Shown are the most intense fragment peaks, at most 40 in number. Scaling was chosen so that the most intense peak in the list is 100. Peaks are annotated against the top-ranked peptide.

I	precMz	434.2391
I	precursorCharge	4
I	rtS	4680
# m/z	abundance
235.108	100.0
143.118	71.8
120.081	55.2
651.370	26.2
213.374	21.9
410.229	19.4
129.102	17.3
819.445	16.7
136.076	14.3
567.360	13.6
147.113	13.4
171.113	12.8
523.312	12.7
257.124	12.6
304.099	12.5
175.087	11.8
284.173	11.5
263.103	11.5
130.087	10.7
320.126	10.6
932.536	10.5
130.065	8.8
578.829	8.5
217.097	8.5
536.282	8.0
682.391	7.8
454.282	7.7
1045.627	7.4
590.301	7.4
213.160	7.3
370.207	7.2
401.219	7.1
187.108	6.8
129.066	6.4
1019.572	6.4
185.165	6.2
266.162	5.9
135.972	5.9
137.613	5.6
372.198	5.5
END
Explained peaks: immonium F (120.081) | GA internal (129.066) | y1-H2O (129.102) | y1-NH3 (130.087) | GI-CO internal (143.118) | y1 (147.113) | GI internal (171.113) | a2 (235.108) | GAQ internal (257.124) | b2 (263.103) | y2-H2O (266.162) | y2 (284.173) | b3 (320.126) | IGAQ internal (370.207) | y7-H2O(2+) (401.219) | y7(2+) (410.229) | y4 (454.282) | y9(2+) (523.312) | y5 (567.360) | y10-NH3(2+) (578.829) | y12(2+) (651.370) | y6 (682.391) | y7 (819.445) | y8 (932.536) | y9 (1045.627)
Candidate: DFGIGAQILHDLGIHK
Certainty: 0.99
Matched intensity: 78%
Bond coverage: 11 of 15
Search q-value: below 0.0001
Precursor neutral mass: 1732.927 Da
Order not shown by the fragments: D1-F2, G5-Q7, G13-I14

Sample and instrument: Organism: Maribacter sp. MAR_2009_72. Sample conditions: strain: MAR_2009_72 (DSM 29384); material: cells; medium: HaHa_100V with 0.3 g/L casamino acids; treatment: galactose; dose: 2 g/L; time: harvest at OD600 0.25. Proteins were proteolysed with trypsin. Instrument and fragmentation method: Q Exactive HF, HCD.